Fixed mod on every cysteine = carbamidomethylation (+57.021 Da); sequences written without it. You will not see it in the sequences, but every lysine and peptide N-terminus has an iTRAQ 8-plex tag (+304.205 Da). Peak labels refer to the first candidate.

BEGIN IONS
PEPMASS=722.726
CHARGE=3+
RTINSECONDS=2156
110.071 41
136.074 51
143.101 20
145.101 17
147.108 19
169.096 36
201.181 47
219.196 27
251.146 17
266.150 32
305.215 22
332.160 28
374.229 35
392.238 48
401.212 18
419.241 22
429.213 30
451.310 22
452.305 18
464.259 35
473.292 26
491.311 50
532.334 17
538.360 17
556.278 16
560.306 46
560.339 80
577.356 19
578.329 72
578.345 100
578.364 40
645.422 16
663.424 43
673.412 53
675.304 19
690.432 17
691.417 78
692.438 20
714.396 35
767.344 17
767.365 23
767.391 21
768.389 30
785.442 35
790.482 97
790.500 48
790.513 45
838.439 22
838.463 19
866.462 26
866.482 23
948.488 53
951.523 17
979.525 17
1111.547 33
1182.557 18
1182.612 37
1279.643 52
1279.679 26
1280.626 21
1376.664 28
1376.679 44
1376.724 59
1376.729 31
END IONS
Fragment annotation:
- 464.259: y4
- 577.356: y5
- 714.396: y6
- 785.442: y7
- 948.488: y8
- 1111.547: y9
- 556.278: y9++
- 1182.612: y10
- 1279.643: y11
- 1376.724: y12
- 838.463: y15++
- 392.238: b1
- 491.311: b2
- 578.345: b3
- 691.417: b4
- 790.500: b5
- 560.339: b3-H2O
- 673.412: b4-H2O
- 169.096: internal PA
- 266.150: internal PPA
- 332.160: internal PAY
- 429.213: internal PPAY
- 110.071: immonium H
- 136.074: immonium Y
Proposed peptide: SVSIVPPAYYAHLAAFR [secure, 99%]
Modifications: only the fixed ones
Formula: C96[13C]7H156N25[15N]O25
Neutral mass: 2165.156 Da
Residues whose order the peaks leave open: A14-R17

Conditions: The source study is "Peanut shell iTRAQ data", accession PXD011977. Sample organism: Arachis hypogaea. Recorded for this sample: run type: fraction series; material: shell; extract: high-pH reversed-phase peptide fraction; itraq channels: mixed treatment conditions. Digestion was done with trypsin. MS used: TripleTOF 5600.